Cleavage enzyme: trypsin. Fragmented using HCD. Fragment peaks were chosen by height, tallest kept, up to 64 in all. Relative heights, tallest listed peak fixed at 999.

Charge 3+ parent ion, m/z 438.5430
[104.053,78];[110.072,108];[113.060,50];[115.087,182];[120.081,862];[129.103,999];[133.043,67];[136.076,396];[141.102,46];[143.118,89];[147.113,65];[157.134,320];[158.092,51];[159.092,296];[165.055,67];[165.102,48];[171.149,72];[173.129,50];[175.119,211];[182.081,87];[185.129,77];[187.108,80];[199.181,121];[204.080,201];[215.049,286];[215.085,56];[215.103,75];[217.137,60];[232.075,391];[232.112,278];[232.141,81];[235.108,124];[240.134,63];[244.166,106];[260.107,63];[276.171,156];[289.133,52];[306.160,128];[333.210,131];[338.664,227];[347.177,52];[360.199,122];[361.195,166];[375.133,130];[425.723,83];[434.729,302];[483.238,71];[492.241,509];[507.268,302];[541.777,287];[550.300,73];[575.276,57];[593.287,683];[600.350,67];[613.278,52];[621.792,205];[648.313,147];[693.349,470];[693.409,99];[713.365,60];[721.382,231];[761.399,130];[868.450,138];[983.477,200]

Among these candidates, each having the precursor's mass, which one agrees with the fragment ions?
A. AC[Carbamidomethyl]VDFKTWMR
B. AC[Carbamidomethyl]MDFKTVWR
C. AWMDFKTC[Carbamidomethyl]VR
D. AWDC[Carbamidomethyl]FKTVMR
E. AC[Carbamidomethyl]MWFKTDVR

A

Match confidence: confident
Explained peaks: 175.119 is y1; 306.160 is y2; 492.241 is y3; 593.287 is y4; 721.382 is y5; 361.195 is y5²⁺; 868.450 is y6; 434.729 is y6²⁺; 983.477 is y7; 541.777 is y8²⁺; 621.792 is y9²⁺; 232.075 is b2; 158.092 is y1-NH3; 289.133 is y2-NH3; 575.276 is y4-H2O; 425.723 is y6-H2O²⁺; 483.238 is y7-H2O²⁺; 613.278 is y9-NH3²⁺; 204.080 is a2; 187.108 is int. VD-CO; 215.103 is int. VD; 232.112 is int. C[Carbamidomethyl]V-CO; 260.107 is int. C[Carbamidomethyl]V; 276.171 is int. FK; 375.133 is int. C[Carbamidomethyl]VD; 104.053 is Imm-M; 120.081 is Imm-F; 133.043 is Imm-C(cam); 159.092 is Imm-W